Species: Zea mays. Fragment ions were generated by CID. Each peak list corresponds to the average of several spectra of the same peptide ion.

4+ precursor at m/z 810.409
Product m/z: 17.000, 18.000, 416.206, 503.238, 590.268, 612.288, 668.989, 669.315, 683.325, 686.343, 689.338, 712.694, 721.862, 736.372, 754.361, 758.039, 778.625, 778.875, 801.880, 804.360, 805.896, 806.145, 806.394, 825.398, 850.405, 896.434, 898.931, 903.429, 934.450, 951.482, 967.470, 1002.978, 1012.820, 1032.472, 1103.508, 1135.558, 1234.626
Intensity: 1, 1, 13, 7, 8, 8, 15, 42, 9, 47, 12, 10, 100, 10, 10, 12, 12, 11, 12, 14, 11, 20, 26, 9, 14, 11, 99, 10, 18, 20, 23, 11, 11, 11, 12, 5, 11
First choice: KPEDAAAAAAAPAVHAPPPPAPHAEVDVSSPDGK, probability 0.99
Formula: C142H220N40O47 | Bond coverage: 21 of 33 | Residues whose order the peaks leave open: K1-A6, P12-A13, P19-A21, P22-H23, P31-K34
Peak identities: b16²⁺ at 721.862, y18²⁺ at 898.931, b15²⁺ at 686.343, y13²⁺ at 669.315, prec-NH3⁴⁺ M+1 at 806.394, b11 at 967.470, prec-NH3⁴⁺ at 806.145, b21²⁺ at 951.482, y19²⁺ at 934.450, y20³⁺ at 668.989, y8 at 804.360, y17²⁺ at 850.405, y4 at 416.206, y11 at 1103.508, y23³⁺ at 758.039, y16²⁺ at 801.880, y7 at 689.338, prec-H2O⁴⁺ at 805.896, b10 at 896.434, b14 at 1234.626, y10 at 1032.472, y20²⁺ at 1002.978, b24³⁺ at 736.372, b23³⁺ at 712.694, b8 at 754.361, y9 at 903.429, b7 at 683.325, b9 at 825.398, y6 at 590.268, b6 at 612.288, y5 at 503.238, b13 at 1135.558